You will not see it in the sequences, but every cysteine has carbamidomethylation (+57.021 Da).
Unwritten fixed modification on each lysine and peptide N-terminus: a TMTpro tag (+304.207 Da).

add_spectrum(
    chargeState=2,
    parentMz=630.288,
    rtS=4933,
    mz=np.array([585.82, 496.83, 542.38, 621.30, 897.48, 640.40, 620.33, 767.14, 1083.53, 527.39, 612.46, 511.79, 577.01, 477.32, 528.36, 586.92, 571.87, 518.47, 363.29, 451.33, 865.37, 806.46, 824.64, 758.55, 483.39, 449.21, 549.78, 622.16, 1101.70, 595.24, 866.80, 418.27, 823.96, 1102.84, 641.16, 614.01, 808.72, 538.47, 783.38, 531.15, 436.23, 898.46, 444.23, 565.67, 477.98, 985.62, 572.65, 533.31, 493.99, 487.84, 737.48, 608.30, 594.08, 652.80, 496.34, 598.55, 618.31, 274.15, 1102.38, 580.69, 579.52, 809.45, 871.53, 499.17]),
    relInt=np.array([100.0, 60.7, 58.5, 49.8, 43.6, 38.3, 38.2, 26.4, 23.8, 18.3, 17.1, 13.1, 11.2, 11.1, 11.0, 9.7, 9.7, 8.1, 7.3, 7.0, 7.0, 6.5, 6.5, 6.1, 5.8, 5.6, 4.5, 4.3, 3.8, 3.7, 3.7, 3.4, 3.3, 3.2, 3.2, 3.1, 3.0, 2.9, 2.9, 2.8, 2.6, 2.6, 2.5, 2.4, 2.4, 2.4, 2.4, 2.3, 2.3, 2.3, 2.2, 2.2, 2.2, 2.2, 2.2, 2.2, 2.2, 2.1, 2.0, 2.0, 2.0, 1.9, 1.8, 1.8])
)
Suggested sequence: GDYPCWSA
Reliability: high
Modifications: only the fixed ones
Monoisotopic mass: 1258.5613 Da
Bonds covered: 5 of 7
Protein: Beta-crystallin A2 (Cryba2, Q9JJV1)
Residues: 73-80
Neutral mass: 1258.561 Da
Specificity: one end was not made by the enzyme
Stretches of unproven order: G1-D2, S7-A8
Assignments: y3 at 363.29, y5 at 620.33, y6 at 783.38, b2 at 477.32, b3 at 640.40, b4 at 737.48, b5 at 897.48, b6 at 1083.53, a3 at 612.46, parent-18^2 at 621.30

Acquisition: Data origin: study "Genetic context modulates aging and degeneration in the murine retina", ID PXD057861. Source organism: Mus musculus. Recorded for this sample: material: retina; mixed conditions: nine mouse strains at 4, 12 and 18 months, both sexes, plus pooled carrier channel. Proteins were subjected to digestion with trypsin. Instrument used: Orbitrap Eclipse. Fragmentation used: CID. Fragment masses are of low resolution, good to about 0.5 m/z.